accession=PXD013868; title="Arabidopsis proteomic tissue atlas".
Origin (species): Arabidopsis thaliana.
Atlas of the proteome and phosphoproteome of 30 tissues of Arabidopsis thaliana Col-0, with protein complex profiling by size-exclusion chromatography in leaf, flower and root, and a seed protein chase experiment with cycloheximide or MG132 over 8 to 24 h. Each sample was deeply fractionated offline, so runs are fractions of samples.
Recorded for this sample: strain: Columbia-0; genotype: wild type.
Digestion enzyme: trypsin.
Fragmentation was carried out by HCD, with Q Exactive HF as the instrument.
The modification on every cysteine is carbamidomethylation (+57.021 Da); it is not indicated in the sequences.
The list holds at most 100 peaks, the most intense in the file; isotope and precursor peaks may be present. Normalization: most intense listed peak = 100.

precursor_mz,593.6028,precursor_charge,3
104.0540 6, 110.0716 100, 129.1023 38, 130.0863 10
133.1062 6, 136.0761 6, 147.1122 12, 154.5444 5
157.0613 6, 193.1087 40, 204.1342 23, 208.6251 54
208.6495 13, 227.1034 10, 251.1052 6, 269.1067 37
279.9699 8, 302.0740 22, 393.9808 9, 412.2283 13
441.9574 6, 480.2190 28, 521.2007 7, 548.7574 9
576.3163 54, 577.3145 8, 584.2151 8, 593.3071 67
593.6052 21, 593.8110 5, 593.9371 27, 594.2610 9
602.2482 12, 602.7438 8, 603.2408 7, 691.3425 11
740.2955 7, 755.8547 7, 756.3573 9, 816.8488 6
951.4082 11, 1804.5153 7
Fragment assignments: 147.1122: y_1, 204.1342: y_2, 576.3163: y_6, 691.3425: y_7, 548.7574: y_11^2, 755.8547: y_15^2, 269.1067: b_2, 584.2151: b_5, 740.2955: b_7, 951.4082: b_9, 602.2482: b_11^2, 816.8488: b_16^2, 129.1023: y_1-H2O, 130.0863: y_1-NH3, 593.6052: precursor^3, 104.0540: imm(M), 110.0716: imm(H), 577.3145: y_6 13C, 593.9371: precursor^3 13C, 756.3573: y_15^2 13C
Shortlist:
  HMGEEVGPNHDPFGAGK	99%
Modifications: none
Elemental formula: C76H111N23O25S
Precursor error: +1.3 ppm
Share of listed intensity explained: 55%
Cleavages seen: 9 of 16
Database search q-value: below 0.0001
Precursor neutral mass: 1777.787 Da